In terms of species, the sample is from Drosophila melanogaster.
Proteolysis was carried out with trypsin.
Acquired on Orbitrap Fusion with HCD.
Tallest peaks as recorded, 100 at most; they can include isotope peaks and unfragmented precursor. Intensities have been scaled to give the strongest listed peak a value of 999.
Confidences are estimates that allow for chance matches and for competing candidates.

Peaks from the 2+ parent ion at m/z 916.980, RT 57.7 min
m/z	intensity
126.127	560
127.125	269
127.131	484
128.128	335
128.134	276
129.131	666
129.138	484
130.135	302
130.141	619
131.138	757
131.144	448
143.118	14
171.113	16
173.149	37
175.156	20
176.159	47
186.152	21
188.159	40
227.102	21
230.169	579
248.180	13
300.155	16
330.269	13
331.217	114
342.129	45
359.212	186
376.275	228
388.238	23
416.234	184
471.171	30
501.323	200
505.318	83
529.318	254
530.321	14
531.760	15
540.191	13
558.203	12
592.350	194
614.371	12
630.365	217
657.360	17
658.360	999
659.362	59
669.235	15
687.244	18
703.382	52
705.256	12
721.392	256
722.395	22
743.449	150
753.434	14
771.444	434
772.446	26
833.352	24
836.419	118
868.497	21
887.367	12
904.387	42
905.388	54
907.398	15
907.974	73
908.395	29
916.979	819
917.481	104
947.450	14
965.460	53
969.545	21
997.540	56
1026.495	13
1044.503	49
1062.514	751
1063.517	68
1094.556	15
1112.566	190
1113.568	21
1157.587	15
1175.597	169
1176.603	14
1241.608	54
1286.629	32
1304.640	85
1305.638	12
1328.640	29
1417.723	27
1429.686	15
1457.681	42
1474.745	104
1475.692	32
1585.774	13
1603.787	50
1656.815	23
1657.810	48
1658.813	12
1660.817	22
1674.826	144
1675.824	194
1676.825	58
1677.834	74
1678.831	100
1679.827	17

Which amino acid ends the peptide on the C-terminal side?
K, lysine.

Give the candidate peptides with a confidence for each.
1. [TMT6plex]-EGLELPEDESEK[TMT6plex]	99%

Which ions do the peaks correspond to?
y1 = 376.28 | y2 = 505.32 | y3 = 592.35 | y4 = 721.39 | y5 = 836.42 | y6 = 965.46 | y7 = 1062.51 | y7²⁺ = 531.76 | y8 = 1175.60 | y9 = 1304.64 | y10 = 1417.72 | y11 = 1474.75 | b1 = 359.21 | b2 = 416.23 | b3 = 529.32 | b4 = 658.36 | b5 = 771.44 | b6 = 868.50 | b7 = 997.54 | b8 = 1112.57 | b9 = 1241.61 | b10 = 1328.64 | b11 = 1457.68 | y4-H2O = 703.38 | y6-H2O = 947.45 | y7-H2O = 1044.50 | y8-H2O = 1157.59 | y9-H2O = 1286.63 | b5-H2O = 753.43 | b8-H2O = 1094.56 | a1 = 331.22 | a2 = 388.24 | a3 = 501.32 | a4 = 630.37 | a5 = 743.45 | a7 = 969.55 | a11 = 1429.69 | prec-H2O²⁺ = 907.97 | prec²⁺ = 916.98 | int GL-CO = 143.12 | int GL = 171.11 | int PE = 227.10 | int GLE = 300.16 | int PED = 342.13 | int PEDE = 471.17 | int PEDES = 558.20 | int PEDESE = 687.24 | intact tag = 230.17 | reporter = 126.13 | reporter = 127.13 | reporter = 127.13 | reporter = 128.13 | reporter = 128.13 | reporter = 129.13 | reporter = 129.14 | reporter = 130.14 | reporter = 130.14 | reporter = 131.14 | reporter = 131.14 | b3 M+1 = 530.32 | b4 M+1 = 659.36 | y4 M+1 = 722.40 | b5 M+1 = 772.45 | prec²⁺ M+1 = 917.48 | y7 M+1 = 1063.52 | b8 M+1 = 1113.57 | y8 M+1 = 1176.60 | y9 M+1 = 1305.64

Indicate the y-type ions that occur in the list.
y1, y2, y3, y4, y5, y6, y7, y8, y9, y10 and y11.

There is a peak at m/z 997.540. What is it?
mz=997.540; ion=b7; description=the first 7 residues (EGLELPE), charge 1+

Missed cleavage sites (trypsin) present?
No missed cleavages.